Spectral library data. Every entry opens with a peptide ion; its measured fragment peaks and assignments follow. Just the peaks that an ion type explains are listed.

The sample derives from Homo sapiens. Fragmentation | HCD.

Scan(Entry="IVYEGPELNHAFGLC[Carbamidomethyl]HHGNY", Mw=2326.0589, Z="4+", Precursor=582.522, data=[(182.081,0.37,"y1"),(185.165,1.00,"a2"),(213.160,0.59,"b2"),(227.101,0.06,"internal-PE"),(235.143,0.19,"internal-VY-CO"),(263.140,0.07,"internal-VY"),(265.118,0.64,"internal-YE-CO"),(284.124,0.04,"internal-EGP"),(293.113,0.29,"internal-YE"),(350.135,0.08,"internal-YEG"),(490.204,0.17,"y4"),(589.267,0.04,"y15+++"),(608.274,0.07,"y16+++"),(627.266,0.08,"y5"),(713.809,0.08,"y12++"),(770.348,0.11,"y13++"),(787.295,0.11,"y6"),(825.869,0.04,"y14-H2O++"),(834.869,0.08,"y14++"),(883.398,0.14,"y15++"),(902.905,0.03,"y16-H2O++"),(911.909,0.56,"y16++"),(957.398,0.11,"y8"),(967.422,0.17,"y17-H2O++"),(976.431,0.11,"y17++"),(1104.467,0.18,"y9")])
Estimated confidence: firm, 99%

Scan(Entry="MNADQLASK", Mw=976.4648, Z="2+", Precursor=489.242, data=[(129.103,0.22,"y1-H2O"),(130.087,0.11,"y1-NH3"),(147.113,0.14,"y1"),(158.093,0.04,"internal-NA-CO"),(186.088,0.12,"internal-NA"),(216.135,0.15,"y2-H2O"),(229.065,0.31,"b2-NH3"),(234.146,0.41,"y2"),(242.151,0.03,"internal-QL"),(244.094,0.11,"internal-DQ"),(246.092,0.45,"b2"),(272.162,0.03,"internal-LAS"),(300.102,0.04,"b3-NH3"),(301.113,0.04,"internal-NAD"),(305.183,0.53,"y3"),(315.131,0.15,"internal-ADQ"),(317.128,0.10,"b3"),(357.178,0.10,"internal-DQL"),(400.221,0.05,"internal-QLAS"),(415.131,0.05,"b4-NH3"),(418.267,0.30,"y4"),(428.215,0.15,"internal-ADQL"),(429.173,0.05,"internal-NADQ"),(528.316,0.06,"y5-H2O"),(529.304,0.38,"y5-NH3"),(546.327,0.41,"y5"),(661.354,0.38,"y6"),(732.392,1.00,"y7"),(829.408,0.40,"y8-NH3"),(846.436,0.81,"y8")])
Estimated confidence: firm, 99%

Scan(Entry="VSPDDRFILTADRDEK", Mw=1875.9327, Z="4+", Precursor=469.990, data=[(120.081,0.16,"immonium F"),(129.103,0.41,"y1-H2O"),(130.087,0.23,"y1-NH3"),(147.113,0.24,"y1"),(157.098,0.12,"internal-SP-CO"),(159.113,0.93,"a2"),(185.093,0.10,"internal-SP"),(187.108,0.59,"b2"),(213.088,0.20,"internal-PD"),(258.146,0.93,"y2-H2O"),(272.136,0.11,"internal-DR"),(274.146,0.10,"y4++"),(276.156,0.59,"y2"),(417.702,0.20,"y7++"),(423.466,0.50,"y14++++"),(423.717,0.43,"y14++++ isotope"),(474.246,0.16,"y8++"),(484.216,0.11,"internal-PDDR"),(493.593,0.33,"y12+++"),(531.936,0.24,"y13+++"),(547.286,0.15,"y4"),(564.287,0.73,"y14+++"),(593.298,0.26,"y15+++"),(631.286,0.33,"internal-PDDRF"),(662.313,0.22,"y5"),(733.349,0.71,"y6"),(739.884,0.24,"y12++"),(744.370,0.57,"internal-PDDRFI"),(788.890,0.13,"y13-NH3++"),(797.398,0.36,"y13++"),(816.388,0.22,"y7-H2O"),(834.397,1.00,"y7"),(947.480,0.33,"y8")])
Estimated confidence: good, 90%

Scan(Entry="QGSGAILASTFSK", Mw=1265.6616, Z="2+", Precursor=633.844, data=[(120.081,0.11,"immonium F"),(129.103,0.97,"y1-H2O"),(130.087,0.06,"y1-NH3"),(147.113,0.10,"y1"),(158.093,0.08,"a2"),(168.077,0.14,"b2-H2O"),(169.062,0.09,"b2-NH3"),(185.129,0.08,"internal-AI"),(186.088,0.12,"b2"),(216.135,0.08,"y2-H2O"),(234.146,0.31,"y2"),(255.109,0.07,"b3-H2O"),(256.093,0.11,"b3-NH3"),(273.120,0.10,"b3"),(312.132,0.05,"b4-H2O"),(313.115,0.74,"b4-NH3"),(381.215,0.23,"y3"),(383.169,0.14,"b5-H2O"),(384.152,0.80,"b5-NH3"),(482.264,0.16,"y4"),(496.253,0.16,"b6-H2O"),(497.238,0.20,"b6-NH3"),(569.295,0.39,"y5"),(609.336,0.12,"b7-H2O"),(610.327,0.07,"b7-NH3"),(622.322,0.05,"y6-H2O"),(624.835,0.83,"precursor-H2O++"),(640.332,0.70,"y6"),(680.378,0.09,"b8-H2O"),(753.417,1.00,"y7"),(866.500,0.45,"y8"),(868.462,0.06,"b10-H2O"),(937.535,0.11,"y9"),(994.560,0.17,"y10"),(1015.525,0.06,"b11-H2O"),(1081.595,0.15,"y11"),(1138.614,0.11,"y12")])
Estimated confidence: firm, 99%

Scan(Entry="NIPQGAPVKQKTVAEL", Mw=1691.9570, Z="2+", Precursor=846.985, data=[(198.123,0.05,"internal-PQ-CO"),(200.139,0.62,"a2"),(201.087,0.05,"internal-AE"),(226.118,0.25,"internal-PQ"),(228.134,0.17,"b2"),(243.133,0.06,"y2-H2O"),(261.144,0.03,"y2"),(283.140,0.11,"internal-PQG"),(325.188,0.02,"b3"),(325.222,0.02,"internal-PVK"),(332.181,0.04,"y3"),(354.177,0.35,"internal-PQGA"),(453.284,0.02,"internal-PVKQ"),(550.296,0.04,"internal-PQGAPV"),(581.303,0.04,"b6"),(620.864,0.03,"y12++"),(660.394,0.05,"y6"),(684.894,0.04,"y13++"),(724.417,0.09,"y14-H2O++"),(733.422,1.00,"y14++"),(788.449,0.04,"y7"),(916.545,0.04,"y8"),(1094.656,0.03,"y10-H2O"),(1112.667,0.29,"y10"),(1183.704,0.04,"y11"),(1240.725,0.13,"y12"),(1351.760,0.03,"y13-NH3"),(1368.791,0.02,"y13"),(1447.833,0.02,"y14-H2O"),(1465.836,0.33,"y14")])
Estimated confidence: firm, 99%